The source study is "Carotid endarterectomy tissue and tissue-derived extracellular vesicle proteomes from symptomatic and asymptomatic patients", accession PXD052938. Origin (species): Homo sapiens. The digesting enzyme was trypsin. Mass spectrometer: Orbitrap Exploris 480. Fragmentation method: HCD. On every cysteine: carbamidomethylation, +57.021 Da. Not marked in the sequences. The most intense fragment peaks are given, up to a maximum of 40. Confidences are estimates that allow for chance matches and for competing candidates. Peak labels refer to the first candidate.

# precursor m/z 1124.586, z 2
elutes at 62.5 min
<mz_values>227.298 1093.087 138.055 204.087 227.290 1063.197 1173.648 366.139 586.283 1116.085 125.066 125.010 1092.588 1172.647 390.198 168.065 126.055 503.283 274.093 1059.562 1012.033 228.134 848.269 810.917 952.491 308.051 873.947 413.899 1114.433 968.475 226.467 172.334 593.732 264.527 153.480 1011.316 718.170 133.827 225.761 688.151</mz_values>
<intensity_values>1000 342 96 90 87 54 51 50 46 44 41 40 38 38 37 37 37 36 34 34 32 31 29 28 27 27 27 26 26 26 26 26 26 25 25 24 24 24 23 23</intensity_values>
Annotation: 1173.648 [y11 iso1]; 586.283 [b5]; 1092.588 [parent-64(2+)]; 1172.647 [y11]; 390.198 [y4]; 503.283 [y5]; 1059.562 [y10]; 228.134 [b2]
Hits:
1) INTQEYLDVLGRPM[Oxidation]VLAGDK (prob. 90%)
Calculated monoisotopic mass: 2247.1569 Da
Bonds covered: 6 of 19
Protein match: Voltage-dependent calcium channel subunit alpha-2/delta-1 (CACNA2D1, P54289)
Residues: 421-440